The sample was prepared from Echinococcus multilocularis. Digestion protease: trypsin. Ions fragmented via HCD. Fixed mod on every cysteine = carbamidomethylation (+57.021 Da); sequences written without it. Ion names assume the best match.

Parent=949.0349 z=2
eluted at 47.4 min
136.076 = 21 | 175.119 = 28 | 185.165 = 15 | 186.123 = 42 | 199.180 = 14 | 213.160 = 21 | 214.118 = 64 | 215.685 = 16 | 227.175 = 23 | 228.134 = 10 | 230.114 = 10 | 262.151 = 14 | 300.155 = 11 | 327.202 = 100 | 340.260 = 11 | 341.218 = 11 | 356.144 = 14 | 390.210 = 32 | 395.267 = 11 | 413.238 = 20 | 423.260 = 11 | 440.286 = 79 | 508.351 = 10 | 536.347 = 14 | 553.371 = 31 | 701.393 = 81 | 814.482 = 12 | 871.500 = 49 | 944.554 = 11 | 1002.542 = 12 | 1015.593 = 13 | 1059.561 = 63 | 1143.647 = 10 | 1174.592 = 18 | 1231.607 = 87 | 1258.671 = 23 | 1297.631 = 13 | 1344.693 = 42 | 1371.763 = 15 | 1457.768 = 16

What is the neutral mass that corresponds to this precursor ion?
Neutral mass = 2 × (m/z − 1.00728) = 1896.055 Da.

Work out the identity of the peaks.
327.202 b3 | 1231.607 y13 | 701.393 y7 | 440.286 b4 | 214.118 b2 | 1059.561 y11 | 871.500 y9 | 1344.693 y14 | 186.123 a2 | 390.210 y4 | 553.371 b5 | 175.119 y1 | 227.175 internal IL | 213.160 internal VI | 1174.592 y12 | 1457.768 y15 | 185.165 internal VI-CO | 199.180 internal IL-CO | 536.347 b5-NH3 | 814.482 y8 | 1002.542 y10 | 340.260 internal ILL | 423.260 b4-NH3

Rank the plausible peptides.
  NVILLLGDGMGLPTISAGR (prob. 0.99)

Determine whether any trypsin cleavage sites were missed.
None.

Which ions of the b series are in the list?
b2, b3, b4 and b5.

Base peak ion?
Ion b3 is the peak at m/z 327.202: the first 3 residues (NVI), charge 1+.

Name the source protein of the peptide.
Alkaline phosphatase (alp-2, X5CHL9), residues 93 to 111; it is shared, with other genes numbering 1.